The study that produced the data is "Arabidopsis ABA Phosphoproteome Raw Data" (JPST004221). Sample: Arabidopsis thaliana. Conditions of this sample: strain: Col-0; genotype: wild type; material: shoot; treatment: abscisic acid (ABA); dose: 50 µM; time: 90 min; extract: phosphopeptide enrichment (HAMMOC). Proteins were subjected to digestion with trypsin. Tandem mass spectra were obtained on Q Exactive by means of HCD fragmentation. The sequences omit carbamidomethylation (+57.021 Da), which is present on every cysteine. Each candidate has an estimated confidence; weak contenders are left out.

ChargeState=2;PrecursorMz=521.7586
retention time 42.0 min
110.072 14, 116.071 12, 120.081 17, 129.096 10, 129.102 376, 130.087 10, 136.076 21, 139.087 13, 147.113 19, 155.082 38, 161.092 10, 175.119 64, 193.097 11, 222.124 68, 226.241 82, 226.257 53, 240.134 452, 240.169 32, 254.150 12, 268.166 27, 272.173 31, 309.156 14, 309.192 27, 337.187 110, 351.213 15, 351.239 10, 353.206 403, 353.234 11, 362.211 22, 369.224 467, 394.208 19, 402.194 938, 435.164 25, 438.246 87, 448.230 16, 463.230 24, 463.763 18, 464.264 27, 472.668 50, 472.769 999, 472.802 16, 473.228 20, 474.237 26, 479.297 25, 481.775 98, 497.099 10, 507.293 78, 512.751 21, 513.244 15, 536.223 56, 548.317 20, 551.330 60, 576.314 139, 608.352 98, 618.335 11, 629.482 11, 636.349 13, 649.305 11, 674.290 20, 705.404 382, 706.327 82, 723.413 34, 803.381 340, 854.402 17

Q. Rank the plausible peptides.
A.
- (-17.03)-QKPGLS(+79.97)PPR, very strong

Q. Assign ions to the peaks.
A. 155.08 -> int. PG, 175.12 -> y1, 222.12 -> b2-H2O, 240.13 -> b2, 254.15 -> b5²⁺, 268.17 -> int. PGL, 272.17 -> y2, 309.19 -> a3, 337.19 -> b3, 351.21 -> y3-H2O, 353.21 -> y7-H3PO4²⁺, 369.22 -> y3, 394.21 -> b4, 402.19 -> y7²⁺, 435.16 -> int. PGLS(+79.97), 438.25 -> y4-H3PO4, 472.77 -> parent-H3PO4²⁺, 479.30 -> a5, 507.29 -> b5, 512.75 -> parent-H2O²⁺, 513.24 -> parent-NH3²⁺, 536.22 -> y4, 551.33 -> y5-H3PO4, 576.31 -> b6-H3PO4, 608.35 -> y6-H3PO4, 649.31 -> y5, 674.29 -> b6, 705.40 -> y7-H3PO4, 706.33 -> y6, 803.38 -> y7